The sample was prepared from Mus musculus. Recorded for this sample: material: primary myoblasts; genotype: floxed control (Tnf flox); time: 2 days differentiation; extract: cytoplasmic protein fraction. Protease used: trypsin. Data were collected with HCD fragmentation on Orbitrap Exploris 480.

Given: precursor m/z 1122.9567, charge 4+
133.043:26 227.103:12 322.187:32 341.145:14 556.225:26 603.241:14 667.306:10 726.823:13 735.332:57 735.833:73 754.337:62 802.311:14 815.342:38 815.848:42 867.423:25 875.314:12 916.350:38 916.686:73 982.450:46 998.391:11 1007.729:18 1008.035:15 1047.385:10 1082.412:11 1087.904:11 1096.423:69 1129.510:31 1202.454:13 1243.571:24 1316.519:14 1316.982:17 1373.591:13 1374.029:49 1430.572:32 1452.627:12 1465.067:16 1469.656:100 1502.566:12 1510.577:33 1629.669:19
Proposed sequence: DSDGDGRGDAC[Carbamidomethyl]KDDFDHDNVPDIDDIC[Carbamidomethyl]PENFDISETDFR (confidence 0.90)
Theoretical neutral mass: 4487.7939 Da
Share of listed intensity explained: 89%
Bond coverage: 14 of 38
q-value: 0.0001
Order not shown by the fragments: D1-D9, A10-V20, P21-D22, I23-D24, P28-E29, E35-D37, F38-R39
Annotation: imm(C(cam)) 133.043 | int(PE) 227.103 | y2 322.187 | int(PEN) 341.145 | int(PDIDD) 556.225 | int(PENFD) 603.241 | y5 667.306 | y12-NH3^2+ 726.823 | y12^2+ 735.332 | y12^2+ iso1 735.833 | y6 754.337 | y13^2+ 815.342 | y13^2+ iso1 815.848 | y7 867.423 | b9 875.314 | b25^3+ 916.350 | b25^3+ iso1 916.686 | y8 982.450 | b20-NH3^2+ 1087.904 | b20^2+ 1096.423 | y9 1129.510 | b22^2+ 1202.454 | y10 1243.571 | b24^2+ 1316.519 | y23-NH3^2+ 1373.591 | b25^2+ 1374.029 | b26^2+ 1430.572 | y12-NH3 1452.627 | y12 1469.656 | b27^2+ 1510.577 | y13 1629.669